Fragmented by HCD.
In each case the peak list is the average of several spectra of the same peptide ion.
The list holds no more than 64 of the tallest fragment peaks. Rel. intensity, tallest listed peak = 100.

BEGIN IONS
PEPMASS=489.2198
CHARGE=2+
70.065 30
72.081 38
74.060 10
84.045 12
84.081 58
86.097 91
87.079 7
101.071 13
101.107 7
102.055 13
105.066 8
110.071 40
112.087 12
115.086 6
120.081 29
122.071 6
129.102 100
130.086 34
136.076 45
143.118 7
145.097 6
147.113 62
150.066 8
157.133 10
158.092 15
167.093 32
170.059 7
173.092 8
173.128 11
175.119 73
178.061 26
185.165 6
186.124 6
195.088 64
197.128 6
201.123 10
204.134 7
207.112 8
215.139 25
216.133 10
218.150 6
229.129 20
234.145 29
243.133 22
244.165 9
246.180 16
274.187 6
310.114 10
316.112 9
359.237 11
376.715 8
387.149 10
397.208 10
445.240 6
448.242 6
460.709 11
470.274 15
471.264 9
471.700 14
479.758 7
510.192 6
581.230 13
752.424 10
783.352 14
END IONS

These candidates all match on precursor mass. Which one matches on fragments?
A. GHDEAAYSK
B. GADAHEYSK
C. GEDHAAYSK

Choose A, GHDEAAYSK.

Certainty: very high
Marked peaks: [(147.113, "y1"), (234.145, "y2"), (397.208, "y3"), (783.352, "y7"), (460.709, "y8 2+"), (195.088, "b2"), (310.114, "b3"), (510.192, "b5"), (581.230, "b6"), (129.102, "y1-H2O"), (130.086, "y1-NH3"), (216.133, "y2-H2O"), (167.093, "a2"), (316.112, "int(DEA)"), (387.149, "int(DEAA)"), (84.045, "E-H2O immonium"), (84.081, "K-NH3 immonium"), (101.107, "K immonium"), (102.055, "E immonium"), (110.071, "H immonium"), (136.076, "Y immonium")]